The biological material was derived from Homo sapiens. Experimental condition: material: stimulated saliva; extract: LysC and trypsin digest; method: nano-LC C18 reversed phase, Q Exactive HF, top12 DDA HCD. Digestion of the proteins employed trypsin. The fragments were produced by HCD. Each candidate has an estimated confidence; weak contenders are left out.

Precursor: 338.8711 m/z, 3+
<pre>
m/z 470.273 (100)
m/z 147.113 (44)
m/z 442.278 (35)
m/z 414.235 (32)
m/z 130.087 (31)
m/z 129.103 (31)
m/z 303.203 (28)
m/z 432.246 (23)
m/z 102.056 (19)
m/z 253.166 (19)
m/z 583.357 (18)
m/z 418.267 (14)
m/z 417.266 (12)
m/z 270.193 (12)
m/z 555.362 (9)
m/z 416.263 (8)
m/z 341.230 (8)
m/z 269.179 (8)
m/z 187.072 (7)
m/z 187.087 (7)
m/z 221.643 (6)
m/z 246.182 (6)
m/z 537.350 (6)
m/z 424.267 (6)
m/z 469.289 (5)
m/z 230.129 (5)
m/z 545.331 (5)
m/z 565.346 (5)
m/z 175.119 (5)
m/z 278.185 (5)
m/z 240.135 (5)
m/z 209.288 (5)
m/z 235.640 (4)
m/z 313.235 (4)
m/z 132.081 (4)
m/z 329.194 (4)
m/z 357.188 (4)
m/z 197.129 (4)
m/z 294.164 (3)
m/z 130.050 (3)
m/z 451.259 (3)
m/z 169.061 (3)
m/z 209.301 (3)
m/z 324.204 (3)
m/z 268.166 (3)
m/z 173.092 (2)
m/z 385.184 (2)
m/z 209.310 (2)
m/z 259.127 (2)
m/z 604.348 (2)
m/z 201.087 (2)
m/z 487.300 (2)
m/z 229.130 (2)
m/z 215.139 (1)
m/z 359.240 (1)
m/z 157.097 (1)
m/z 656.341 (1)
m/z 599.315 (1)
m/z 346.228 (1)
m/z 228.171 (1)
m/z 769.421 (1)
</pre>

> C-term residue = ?
That is lysine (K).

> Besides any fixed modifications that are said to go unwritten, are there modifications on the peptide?
No, none.

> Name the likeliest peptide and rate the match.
{"LRAEIEGVK": "confident"}

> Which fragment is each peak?
y1 at 147.113 | y2 at 246.182 | y3 at 303.203 | y4 at 432.246 | y5 at 545.331 | y8++ at 451.259 | b2 at 270.193 | b3 at 341.230 | b4 at 470.273 | b4++ at 235.640 | b5 at 583.357 | b7 at 769.421 | y1-H2O at 129.103 | y1-NH3 at 130.087 | y2-H2O at 228.171 | y4-H2O at 414.235 | b2-NH3 at 253.166 | b3-NH3 at 324.204 | b5-H2O at 565.346 | a3 at 313.235 | a4 at 442.278 | a5 at 555.362 | internal GV at 157.097 | internal EG-H2O at 169.061 | internal AE-CO at 173.092 | internal EG at 187.072 | internal AE at 201.087 | internal RAE at 357.188 | imm. E at 102.056

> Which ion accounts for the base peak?
m/z 470.273 is assigned as b4, that is, the first 4 residues (LRAE), charge 1+.